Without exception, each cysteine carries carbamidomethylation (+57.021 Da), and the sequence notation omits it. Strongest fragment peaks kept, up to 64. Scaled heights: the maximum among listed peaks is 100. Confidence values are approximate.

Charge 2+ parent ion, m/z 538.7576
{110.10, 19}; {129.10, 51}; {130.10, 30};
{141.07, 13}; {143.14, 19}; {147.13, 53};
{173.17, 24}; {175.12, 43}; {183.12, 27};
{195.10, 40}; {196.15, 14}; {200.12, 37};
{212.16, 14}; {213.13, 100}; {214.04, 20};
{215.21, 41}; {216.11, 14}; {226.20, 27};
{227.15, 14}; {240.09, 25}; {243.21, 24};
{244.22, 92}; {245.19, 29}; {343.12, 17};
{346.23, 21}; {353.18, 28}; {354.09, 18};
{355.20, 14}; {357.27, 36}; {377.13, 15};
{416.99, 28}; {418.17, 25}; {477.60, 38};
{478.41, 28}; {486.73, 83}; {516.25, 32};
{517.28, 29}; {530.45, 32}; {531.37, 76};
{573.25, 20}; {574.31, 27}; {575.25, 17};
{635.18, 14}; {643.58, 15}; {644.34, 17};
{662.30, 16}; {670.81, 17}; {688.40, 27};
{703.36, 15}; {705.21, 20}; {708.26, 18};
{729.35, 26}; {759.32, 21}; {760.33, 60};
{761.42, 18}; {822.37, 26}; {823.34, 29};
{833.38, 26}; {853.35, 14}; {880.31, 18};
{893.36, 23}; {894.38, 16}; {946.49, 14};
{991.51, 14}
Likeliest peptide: EWQM(ox)ELPK
Posterior probability: 98%
Not ruled out: nothing close
Modifications: oxidation on M4
Monoisotopic mass: 1075.5008 Da
Source protein: Transient receptor potential cation channel subfamily M member 7 (TRPM7, Q96QT4)
Protein positions: 127-134
Order not fixed by the main ion series: E1-E5
Peak labels: 129.10 [y1-18] | 147.13 [y1] | 226.20 [y2-18] | 244.22 [y2] | 357.27 [y3] | 573.25 [b4-18] | 574.31 [b4-17] | 703.36 [b5-17] | 833.38 [b6]

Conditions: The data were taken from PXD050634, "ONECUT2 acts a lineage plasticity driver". The sample was obtained from Homo sapiens. Recorded for this sample: treatment: Myc-Trap pull-down (bait ONECUT2-myc); extract: Myc-Trap immunoprecipitate, in-gel tryptic digest. The proteins underwent trypsin digestion. The instrument was Orbitrap Fusion Lumos. Low-resolution MS/MS; allow 0.5 m/z on fragment masses.